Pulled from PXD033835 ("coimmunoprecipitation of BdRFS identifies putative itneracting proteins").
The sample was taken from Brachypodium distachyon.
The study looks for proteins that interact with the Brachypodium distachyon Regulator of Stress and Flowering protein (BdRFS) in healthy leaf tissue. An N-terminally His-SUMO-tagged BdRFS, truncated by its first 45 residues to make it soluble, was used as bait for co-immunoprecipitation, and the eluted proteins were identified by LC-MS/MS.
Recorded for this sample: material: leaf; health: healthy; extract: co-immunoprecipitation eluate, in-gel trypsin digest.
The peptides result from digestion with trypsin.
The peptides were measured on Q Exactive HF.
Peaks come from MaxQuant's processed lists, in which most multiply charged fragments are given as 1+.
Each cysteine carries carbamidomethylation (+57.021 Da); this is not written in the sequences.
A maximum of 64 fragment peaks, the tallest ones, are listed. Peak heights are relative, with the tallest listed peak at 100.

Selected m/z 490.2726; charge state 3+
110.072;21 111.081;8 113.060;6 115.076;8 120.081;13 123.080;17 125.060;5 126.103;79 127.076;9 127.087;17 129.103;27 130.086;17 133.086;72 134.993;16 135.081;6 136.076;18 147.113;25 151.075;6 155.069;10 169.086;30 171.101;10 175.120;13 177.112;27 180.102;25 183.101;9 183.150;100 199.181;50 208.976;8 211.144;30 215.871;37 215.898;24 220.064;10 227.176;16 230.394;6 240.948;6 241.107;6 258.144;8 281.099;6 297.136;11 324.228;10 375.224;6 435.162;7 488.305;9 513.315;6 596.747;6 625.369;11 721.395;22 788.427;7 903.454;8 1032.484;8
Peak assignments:
- 147.113: y1 +K
- 375.224: y3 +VE
- 488.305: y4 +L
- 625.369: y5 +H
- 788.427: y6 +Y
- 903.454: y7 +D
- 1032.484: y8 +E
- 211.144: b2 +PI
- 324.228: b3 +L
- 129.103: y1-H2O
- 130.086: y1-NH3
- 258.144: y2-H2O
- 183.150: a2
- 110.072: Imm-H
- 136.076: Imm-Y
Best match: PILLEDYHLVEK
How sure: secure
Runners-up: none close
Modifications: none | Monoisotopic mass: 1467.7973 Da | Mass error: -0.9 ppm | Matched intensity: 33% | Cleavages seen: 9 of 11 | Observed mass: 1467.796 Da | Cleavage: one end was not made by the enzyme | Stretches of unproven order: P1-I2, V10-E11